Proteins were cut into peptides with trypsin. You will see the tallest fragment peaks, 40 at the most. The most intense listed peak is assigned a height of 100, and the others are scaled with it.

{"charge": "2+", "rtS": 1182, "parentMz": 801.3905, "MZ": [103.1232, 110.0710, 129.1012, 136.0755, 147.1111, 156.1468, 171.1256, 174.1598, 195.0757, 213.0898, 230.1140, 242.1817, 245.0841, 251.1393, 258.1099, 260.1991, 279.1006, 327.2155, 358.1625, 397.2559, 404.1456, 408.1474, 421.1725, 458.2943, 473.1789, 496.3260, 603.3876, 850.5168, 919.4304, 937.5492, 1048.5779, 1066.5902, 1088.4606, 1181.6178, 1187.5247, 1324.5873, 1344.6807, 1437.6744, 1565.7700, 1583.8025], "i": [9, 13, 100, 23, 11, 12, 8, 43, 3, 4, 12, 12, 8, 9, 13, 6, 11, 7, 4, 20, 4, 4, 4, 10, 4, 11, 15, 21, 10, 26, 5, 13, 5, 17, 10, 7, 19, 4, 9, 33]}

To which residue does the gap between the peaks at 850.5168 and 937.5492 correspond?
That is a gap of 87.0324, so it matches serine (S) (residue mass 87.0320).

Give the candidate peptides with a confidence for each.
QEYDESGPSIVHLK (0.99)

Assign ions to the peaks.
{"y(1)": 147.1111, "y(2)": 260.1991, "y(3)": 397.2559, "y(4)": 496.3260, "y(8)": 850.5168, "y(9)": 937.5492, "y(10)": 1066.5902, "y(11)": 1181.6178, "y(12)": 1344.6807, "b(2)": 258.1099, "b(3)": 421.1725, "y(1)-H2O": 129.1012, "y(10)-H2O": 1048.5779, "b(3)-NH3": 404.1456, "b(10)-H2O": 1088.4606, "b(11)-H2O": 1187.5247, "b(12)-H2O": 1324.5873, "b(13)-H2O": 1437.6744, "a(2)": 230.1140, "internal YD": 279.1006, "immonium H": 110.0710, "immonium Y": 136.0755}

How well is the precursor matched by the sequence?
Calculated m/z: 801.3939; error: -4.3 ppm.

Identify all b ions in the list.
b2 and b3.

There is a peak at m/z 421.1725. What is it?
The peak at m/z 421.1725 belongs to b(3), i.e. the first 3 residues (QEY), charge 1+.